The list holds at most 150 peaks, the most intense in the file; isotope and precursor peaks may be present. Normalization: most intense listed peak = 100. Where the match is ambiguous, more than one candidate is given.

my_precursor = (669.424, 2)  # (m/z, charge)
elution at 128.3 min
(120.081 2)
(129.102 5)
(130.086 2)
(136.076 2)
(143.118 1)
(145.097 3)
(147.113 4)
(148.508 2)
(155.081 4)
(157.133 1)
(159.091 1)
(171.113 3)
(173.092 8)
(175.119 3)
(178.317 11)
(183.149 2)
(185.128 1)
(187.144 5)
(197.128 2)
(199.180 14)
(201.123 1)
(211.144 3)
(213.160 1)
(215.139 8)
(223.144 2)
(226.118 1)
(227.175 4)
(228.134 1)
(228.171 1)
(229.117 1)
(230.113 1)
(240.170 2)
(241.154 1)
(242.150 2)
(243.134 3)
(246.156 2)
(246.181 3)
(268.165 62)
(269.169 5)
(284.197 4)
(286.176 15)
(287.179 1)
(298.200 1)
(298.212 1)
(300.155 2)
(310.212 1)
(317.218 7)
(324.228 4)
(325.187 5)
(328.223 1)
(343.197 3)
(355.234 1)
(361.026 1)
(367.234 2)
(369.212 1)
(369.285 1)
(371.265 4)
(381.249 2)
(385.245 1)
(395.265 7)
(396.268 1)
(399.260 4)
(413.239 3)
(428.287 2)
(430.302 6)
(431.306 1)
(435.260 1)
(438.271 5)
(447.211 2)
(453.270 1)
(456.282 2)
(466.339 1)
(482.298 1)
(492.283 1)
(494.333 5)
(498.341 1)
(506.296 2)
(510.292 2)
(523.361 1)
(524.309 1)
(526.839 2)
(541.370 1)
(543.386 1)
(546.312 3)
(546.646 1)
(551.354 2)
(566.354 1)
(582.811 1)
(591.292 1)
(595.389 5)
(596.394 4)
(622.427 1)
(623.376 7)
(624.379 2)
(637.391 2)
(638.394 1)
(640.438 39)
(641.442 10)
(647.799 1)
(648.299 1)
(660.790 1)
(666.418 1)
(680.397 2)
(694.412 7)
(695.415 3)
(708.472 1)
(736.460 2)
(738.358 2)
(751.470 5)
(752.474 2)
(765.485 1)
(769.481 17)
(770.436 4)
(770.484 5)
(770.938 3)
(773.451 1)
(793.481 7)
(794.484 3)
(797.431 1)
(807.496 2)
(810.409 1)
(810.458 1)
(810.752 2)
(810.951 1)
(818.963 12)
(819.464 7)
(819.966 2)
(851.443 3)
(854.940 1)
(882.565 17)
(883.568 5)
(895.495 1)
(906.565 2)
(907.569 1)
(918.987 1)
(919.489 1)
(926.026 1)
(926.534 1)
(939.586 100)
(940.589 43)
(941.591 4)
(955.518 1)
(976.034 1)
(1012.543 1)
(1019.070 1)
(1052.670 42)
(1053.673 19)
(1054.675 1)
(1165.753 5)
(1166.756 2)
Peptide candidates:
  ATIIGIEPLLAVK (prob. 99%)
Modifications: none | Chemical formula: C63H112N14O17 | Bonds covered: 11 of 12 | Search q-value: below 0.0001 | Observed mass: 1336.833 Da
Labelled peaks: 129.102 y1-18, 130.086 y1-17, 143.118 int IG-28, 145.097 a2, 147.113 y1, 155.081 b2-18, 157.133 int LA-28, 171.113 int IG, 173.092 b2, 183.149 int PL-28, 185.128 int LA, 187.144 int TI-28, 197.128 int TI-18, 199.180 int II-28, 211.144 int PL, 215.139 int TI, 227.175 int II, 228.171 y2-18, 243.134 int IE, 246.181 y2, 268.165 b3-18, 269.169 b3-18 13C, 284.197 int IIG, 286.176 b3, 287.179 b3 13C, 298.212 int LLA, 300.155 int GIE, 310.212 int TII-18, 317.218 y3, 324.228 int PLL, 328.223 int TII, 371.265 a4, 381.249 b4-18, 385.245 y7^2, 395.265 int PLLA, 396.268 int PLLA 13C, 399.260 b4, 413.239 int IGIE, 428.287 a5, 430.302 y4, 431.306 y4 13C, 438.271 b5-18, 453.270 int IEPL, 456.282 b5, 494.333 int PLLAV, 526.839 y10^2, 543.386 y5, 551.354 b6-18, 640.438 y6, 641.442 y6 13C, 680.397 b7-18, 751.470 y7-18, 752.474 y7-18 13C, 769.481 y7, 770.484 y7 13C, 882.565 y8, 883.568 y8 13C, 939.586 y9, 940.589 y9 13C, 941.591 y9 13C2, 1052.670 y10, 1053.673 y10 13C, 1054.675 y10 13C2, 1165.753 y11, 1166.756 y11 13C

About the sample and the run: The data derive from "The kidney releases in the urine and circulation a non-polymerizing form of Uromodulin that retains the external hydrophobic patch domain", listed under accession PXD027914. Experimental condition: organism: Homo sapiens; method: Orbitrap Fusion Lumos, trypsin digest, EThcD. Proteolysis: trypsin. These are HCD spectra.